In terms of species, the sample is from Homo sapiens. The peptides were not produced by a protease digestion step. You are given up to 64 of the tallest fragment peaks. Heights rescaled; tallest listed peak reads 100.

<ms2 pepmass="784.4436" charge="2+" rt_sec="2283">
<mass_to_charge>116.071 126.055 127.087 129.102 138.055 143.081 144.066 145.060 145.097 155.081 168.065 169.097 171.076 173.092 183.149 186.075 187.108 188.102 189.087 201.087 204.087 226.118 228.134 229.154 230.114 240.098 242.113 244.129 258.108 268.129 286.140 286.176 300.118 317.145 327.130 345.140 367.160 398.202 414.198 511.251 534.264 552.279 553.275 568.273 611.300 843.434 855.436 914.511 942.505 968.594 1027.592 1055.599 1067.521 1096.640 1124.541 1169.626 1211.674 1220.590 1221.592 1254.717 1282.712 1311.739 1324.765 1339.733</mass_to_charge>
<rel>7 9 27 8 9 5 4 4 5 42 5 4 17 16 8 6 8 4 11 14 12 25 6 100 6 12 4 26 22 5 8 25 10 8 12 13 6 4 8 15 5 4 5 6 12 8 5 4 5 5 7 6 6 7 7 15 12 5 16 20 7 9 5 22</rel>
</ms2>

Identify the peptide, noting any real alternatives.
GSVIDQSRVLNLGPI
Assignment confidence: confident
Could also be: none found

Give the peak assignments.
y2: 229.154
b3: 244.129
y3: 286.176
b3-H2O: 226.118
b13: 1339.733
a12: 1254.717
b11: 1169.626
y11: 1211.674
a13: 1311.739
b8: 843.434
b12: 1282.712
y10: 1096.640
y9: 968.594
b9: 942.505
y12: 1324.765
a9: 914.511
b2: 145.060

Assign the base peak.
Assignment for m/z 229.154: y2, i.e. the last 2 residues (PI), charge 1+.

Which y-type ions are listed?
y2, y3, y9, y10, y11 and y12.

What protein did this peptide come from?
Uromodulin (UMOD, P07911), residues 590 to 604.

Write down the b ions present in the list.
b2, b3, b8, b9, b11, b12 and b13.